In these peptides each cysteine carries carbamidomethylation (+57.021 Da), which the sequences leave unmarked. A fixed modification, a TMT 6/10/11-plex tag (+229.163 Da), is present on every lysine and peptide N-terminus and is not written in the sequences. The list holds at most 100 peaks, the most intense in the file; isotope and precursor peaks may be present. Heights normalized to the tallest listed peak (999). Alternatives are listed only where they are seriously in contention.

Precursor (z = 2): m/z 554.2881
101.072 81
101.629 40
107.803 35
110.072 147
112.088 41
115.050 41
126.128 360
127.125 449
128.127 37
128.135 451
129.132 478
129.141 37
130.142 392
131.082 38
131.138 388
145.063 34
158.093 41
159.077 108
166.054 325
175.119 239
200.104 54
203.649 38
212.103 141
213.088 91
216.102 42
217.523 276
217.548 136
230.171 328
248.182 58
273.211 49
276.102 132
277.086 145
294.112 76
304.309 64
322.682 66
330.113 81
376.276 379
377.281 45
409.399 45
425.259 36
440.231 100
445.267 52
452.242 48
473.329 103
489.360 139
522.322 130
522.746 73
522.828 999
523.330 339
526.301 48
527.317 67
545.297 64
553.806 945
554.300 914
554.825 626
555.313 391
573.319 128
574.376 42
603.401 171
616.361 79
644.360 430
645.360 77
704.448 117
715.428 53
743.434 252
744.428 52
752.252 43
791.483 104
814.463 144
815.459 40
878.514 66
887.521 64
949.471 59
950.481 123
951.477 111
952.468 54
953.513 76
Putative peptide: NTQAVAQM[Oxidation]
Match probability: 0.99
PTMs: oxidation on M8
Chemical formula: C42[13C]4H79N12[15N]O16S
Theoretical neutral mass: 1106.5593 Da
Precursor mass error: +2.1 ppm
Matched intensity: 37%
Bond coverage: 6 of 7
Organism: Rattus norvegicus
Peptide ends: one end was not made by the enzyme
Stretches of unproven order: N1-T2
Marked peaks: 129.13 is tag reporter, 128.14 is tag reporter, 127.13 is tag reporter, 644.36 is b4, 130.14 is tag reporter, 131.14 is tag reporter, 126.13 is tag reporter, 230.17 is intact tag, 166.05 is y1, 743.43 is b5, 277.09 is y2-NH3, 814.46 is b6, 276.10 is y2-H2O, 573.32 is b3, 101.07 is immonium Q, 616.36 is a4, 645.36 is b4 isotope, 294.11 is y2, 715.43 is a5, 445.27 is b2, 129.14 is tag reporter, 128.13 is tag reporter

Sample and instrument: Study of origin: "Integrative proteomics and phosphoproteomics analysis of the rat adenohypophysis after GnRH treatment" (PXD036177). The sample material stems from Rattus norvegicus. Sample conditions: material: adenohypophysis; multiplexed conditions: negative control and GnRH (gonadorelin) treated. Digestion protease: trypsin. Peptides were fragmented with HCD and the spectra were recorded on Q Exactive HF.